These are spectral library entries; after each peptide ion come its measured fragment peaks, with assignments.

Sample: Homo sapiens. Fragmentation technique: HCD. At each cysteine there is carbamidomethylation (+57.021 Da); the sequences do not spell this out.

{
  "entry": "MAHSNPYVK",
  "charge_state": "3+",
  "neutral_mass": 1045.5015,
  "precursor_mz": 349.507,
  "ms2": [[110.072, 63, "immonium H"], [129.102, 71, "y1-H2O"], [130.086, 56, "y1-NH3"], [136.076, 51, "immonium Y"], [136.086, 10], [147.113, 90, "y1"], [147.124, 6], [166.061, 13], [181.108, 14, "internal AH-CO"], [192.077, 32], [207.088, 5], [209.104, 62, "internal AH"], [215.595, 17], [224.601, 21], [228.170, 12, "y2-H2O"], [233.130, 40, "internal PY-CO"], [235.144, 17], [238.107, 6], [238.598, 24], [242.125, 6], [246.181, 78, "y2"], [247.111, 7], [248.602, 19], [253.595, 4], [253.652, 92, "y4^2"], [261.123, 63, "internal PY"], [274.130, 6], [278.126, 4, "internal AHS-H2O"], [283.085, 4], [292.141, 20], [293.647, 64], [296.134, 5, "internal AHS"], [321.655, 6], [339.141, 12, "internal HSN"], [340.144, 37, "b3"], [360.191, 23, "internal PYV"], [365.158, 8], [409.163, 5, "b4-H2O"], [409.244, 59, "y3"], [410.178, 19, "internal AHSN"], [412.185, 7], [413.715, 14, "y7-H2O^2"], [420.161, 5], [422.719, 24, "y7^2"], [427.177, 14, "b4"], [428.203, 6], [440.717, 4], [449.232, 17, "y8-H2O^2"], [449.729, 18, "y8-NH3^2"], [458.240, 36, "y8^2"], [459.236, 5], [493.215, 5], [496.198, 15], [506.180, 18], [506.299, 100, "y4"], [507.237, 6], [523.209, 28, "b5-H2O"], [524.201, 16], [541.219, 36, "b5"], [620.337, 7, "y5"], [653.268, 5], [670.301, 6], [707.372, 43, "y6"], [844.877, 4]]
}
Assignment confidence: 0.99

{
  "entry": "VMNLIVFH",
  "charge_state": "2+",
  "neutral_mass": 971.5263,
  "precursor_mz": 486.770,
  "ms2": [[70.066, 5], [72.081, 71, "immonium V"], [84.045, 1], [84.081, 2], [86.097, 18, "immonium L/I"], [87.056, 6, "immonium N"], [91.440, 1], [92.605, 1], [104.053, 17, "immonium M"], [110.071, 12, "immonium H"], [110.097, 5], [120.081, 5, "immonium F"], [129.102, 3], [130.065, 1], [133.803, 1], [136.075, 3], [140.083, 1], [143.118, 2], [155.117, 100], [156.076, 71, "y1"], [158.099, 2], [183.112, 1], [185.163, 2, "internal IV-CO"], [187.090, 1], [199.180, 2, "internal LI-CO"], [200.139, 13, "internal NL-CO"], [203.121, 99, "a2"], [205.117, 3], [213.159, 3, "internal IV"], [214.088, 2], [227.176, 4, "internal LI"], [228.134, 15, "internal NL"], [231.116, 24, "b2"], [246.091, 11, "internal MN"], [285.134, 8, "y2-H2O"], [299.209, 1], [303.145, 49, "y2"], [306.120, 2], [313.220, 2], [324.188, 1], [326.244, 2, "internal LIV"], [336.405, 1], [339.066, 1], [341.218, 23, "internal NLI"], [345.158, 15, "b3"], [359.173, 6, "internal MNL"], [384.209, 1], [402.213, 28, "y3"], [423.261, 1], [427.236, 3], [430.245, 2, "a4"], [440.285, 11, "internal NLIV"], [443.263, 2], [455.227, 1], [458.245, 2, "b4"], [515.296, 15, "y4"], [539.532, 1], [571.320, 2, "b5"], [587.353, 2], [628.379, 8, "y5"], [725.397, 3, "y6-NH3"], [742.426, 15, "y6"], [873.453, 5, "y7"], [952.572, 2]]
}
Assignment confidence: 0.99

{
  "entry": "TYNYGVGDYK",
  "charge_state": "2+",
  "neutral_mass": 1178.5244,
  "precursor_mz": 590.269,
  "ms2": [[84.045, 8], [84.081, 23, "immonium K-NH3"], [86.061, 4], [86.097, 21], [87.056, 11, "immonium N"], [91.055, 4], [101.071, 12], [102.055, 6], [110.072, 11], [119.049, 4], [120.081, 18], [129.102, 25, "y1-H2O"], [130.086, 10, "y1-NH3"], [136.076, 73, "immonium Y"], [141.103, 6], [147.113, 21, "y1"], [148.076, 5], [192.102, 4], [193.097, 6], [197.093, 6], [207.077, 6], [214.118, 3, "internal GVG"], [215.139, 5], [221.092, 8], [234.145, 4], [237.123, 100, "a2"], [242.113, 4], [243.135, 4], [247.109, 3, "b2-H2O"], [250.118, 6], [258.145, 3], [265.118, 16, "b2"], [276.155, 4], [278.113, 17], [297.135, 9], [310.176, 20, "y2"], [321.179, 4], [332.196, 4], [335.135, 4, "internal NYG"], [336.118, 4, "internal GDY"], [375.175, 9], [379.161, 5, "b3"], [410.216, 4], [448.713, 6], [452.218, 5], [482.226, 13, "y4"], [492.211, 3], [515.283, 3], [551.285, 4], [579.278, 5], [581.299, 6, "y5"], [623.339, 5], [638.315, 17, "y6"], [650.313, 4], [666.311, 3], [724.386, 6], [801.380, 11, "y7"], [811.419, 10], [829.372, 5], [898.398, 7, "y8-NH3"], [915.421, 24, "y8"], [940.447, 8], [957.432, 3], [1014.448, 6]]
}
Assignment confidence: 0.99